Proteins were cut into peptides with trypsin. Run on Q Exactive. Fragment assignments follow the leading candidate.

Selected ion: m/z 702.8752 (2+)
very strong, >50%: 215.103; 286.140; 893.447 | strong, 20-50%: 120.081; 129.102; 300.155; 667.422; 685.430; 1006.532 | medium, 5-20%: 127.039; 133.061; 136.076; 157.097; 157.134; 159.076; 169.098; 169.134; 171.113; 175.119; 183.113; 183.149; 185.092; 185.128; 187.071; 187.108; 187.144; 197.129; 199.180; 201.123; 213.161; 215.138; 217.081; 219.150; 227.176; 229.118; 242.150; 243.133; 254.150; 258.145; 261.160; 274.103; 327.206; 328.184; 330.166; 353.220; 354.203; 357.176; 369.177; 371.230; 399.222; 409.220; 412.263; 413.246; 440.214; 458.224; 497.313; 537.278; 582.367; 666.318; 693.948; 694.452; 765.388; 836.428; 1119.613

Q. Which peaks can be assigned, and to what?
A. 175.119: y1, 409.220: y3, 537.278: y4, 666.318: y5, 765.388: y6, 836.428: y7, 893.447: y8, 1006.532: y9, 1119.613: y10, 215.103: b2, 286.140: b3, 399.222: b4, 187.108: a2, 258.145: a3, 371.230: a4, 157.134: int(AL-CO), 159.076: int(DA-CO), 171.113: int(LG), 185.128: int(AL), 187.071: int(DA), 199.180: int(LL-CO), 201.123: int(VE-CO), 227.176: int(LL), 229.118: int(VE), 242.150: int(LGA), 300.155: int(DAL), 357.176: int(VEQ), 136.076: imm. Y

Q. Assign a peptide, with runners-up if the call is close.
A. VDALLGAVEQAYR
Est. probability: 99%

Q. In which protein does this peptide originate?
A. Mannitol-1-phosphate 5-dehydrogenase (Q6UQ76, Alternaria alternata), residues 325 to 337 (other genes whose proteins hold it: 1).

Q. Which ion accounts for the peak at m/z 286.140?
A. That peak, m/z 286.140, is b3: the first 3 residues (VDA), charge 1+.

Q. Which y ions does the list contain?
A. y1, y3, y4, y5, y6, y7, y8, y9 and y10.